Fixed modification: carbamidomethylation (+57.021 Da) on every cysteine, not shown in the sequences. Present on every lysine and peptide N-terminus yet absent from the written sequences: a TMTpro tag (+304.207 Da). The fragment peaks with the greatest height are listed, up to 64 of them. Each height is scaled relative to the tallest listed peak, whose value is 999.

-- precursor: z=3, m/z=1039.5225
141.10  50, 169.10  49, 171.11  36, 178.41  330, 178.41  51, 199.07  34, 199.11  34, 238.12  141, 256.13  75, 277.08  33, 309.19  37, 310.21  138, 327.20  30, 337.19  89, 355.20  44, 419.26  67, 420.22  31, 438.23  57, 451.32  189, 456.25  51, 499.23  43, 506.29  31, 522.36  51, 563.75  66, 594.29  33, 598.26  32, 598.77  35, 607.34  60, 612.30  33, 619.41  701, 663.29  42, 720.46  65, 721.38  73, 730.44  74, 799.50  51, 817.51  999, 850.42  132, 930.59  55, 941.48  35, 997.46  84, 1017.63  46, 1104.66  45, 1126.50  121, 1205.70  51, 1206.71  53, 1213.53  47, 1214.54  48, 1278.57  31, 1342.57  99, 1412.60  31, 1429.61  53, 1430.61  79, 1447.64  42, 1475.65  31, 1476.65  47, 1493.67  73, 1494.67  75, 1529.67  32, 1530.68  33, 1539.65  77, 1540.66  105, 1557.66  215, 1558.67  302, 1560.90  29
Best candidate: NSTNEM[Oxidation]ESESQPASVTSSLPTPAK
Probability correct: 99%
Modified residues: oxidation on M6
Monoisotopic mass: 3115.5476 Da
Explained intensity: 80%
Bond coverage: 20 of 23
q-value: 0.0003
Protein's organism: Homo sapiens
Order taken from the database: P12-V15
Fragment ions: 141.10 is int(PA-CO) | 169.10 is int(PA) | 171.11 is int(PT-CO) | 199.11 is int(PT) | 238.12 is int(PAS-H2O) | 256.13 is int(PAS) | 277.08 is int(EM[Oxidation]) | 310.21 is y3^2 | 355.20 is int(PASV) | 419.26 is b1 | 451.32 is y1 | 456.25 is int(PASVT) | 506.29 is b2 | 522.36 is y2 | 607.34 is b3 | 619.41 is y3 | 720.46 is y4 | 721.38 is b4 | 799.50 is y5-H2O | 817.51 is y5 | 850.42 is b5 | 930.59 is y6 | 997.46 is b6 | 1017.63 is y7 | 1104.66 is y8 | 1126.50 is b7 | 1205.70 is y9 | 1206.71 is y9 13C | 1213.53 is b8 | 1214.54 is b8 13C | 1278.57 is b9-CH4SO | 1342.57 is b9 | 1429.61 is b10 | 1430.61 is b10 13C | 1493.67 is b11-CH4SO | 1494.67 is b11-CH4SO 13C | 1529.67 is a11 | 1530.68 is a11 13C | 1539.65 is b11-H2O | 1540.66 is b11-H2O 13C | 1557.66 is b11 | 1558.67 is b11 13C

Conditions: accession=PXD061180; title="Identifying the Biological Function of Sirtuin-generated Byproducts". Taxonomy: Homo sapiens. Sample details: strain: HCT116; material: cell lysate; extract: soluble fraction after 48-58 °C heat gradient; multiplexed treatments: water control, O-acetyl-ADP-ribose, ADP-ribose, nicotinamide, NAD, AMP (1 mM each). Cleaved with trypsin. Acquisition: HCD on Orbitrap Fusion Lumos.